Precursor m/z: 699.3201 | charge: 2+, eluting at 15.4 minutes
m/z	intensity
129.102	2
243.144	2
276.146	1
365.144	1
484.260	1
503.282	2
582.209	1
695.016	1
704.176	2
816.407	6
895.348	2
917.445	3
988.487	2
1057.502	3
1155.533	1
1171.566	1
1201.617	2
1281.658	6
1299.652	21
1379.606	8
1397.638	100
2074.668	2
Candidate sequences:
- KNS[Phospho]ATPSELNEK 90%
PTMs: phosphorylation on S3
Mass error: +1.5 ppm
Share of listed intensity explained: 13%
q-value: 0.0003
Observed mass: 1396.626 Da
Residues the ladder does not order: K1-N2, P6-E8, L9-K12
Matched peaks:
* 503.28 = y4+
* 816.41 = y7+
* 917.45 = y8+
* 988.49 = y9+
* 243.14 = b2+
* 895.35 = b8+
* 129.10 = y1-H2O+
* 1057.50 = y10-H3PO4+
* 1171.57 = y11-H3PO4+

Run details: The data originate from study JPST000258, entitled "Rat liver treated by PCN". The material is from Rattus rattus. Sample details: material: liver. The digestion used trypsin. Instrument of acquisition: TripleTOF 5600.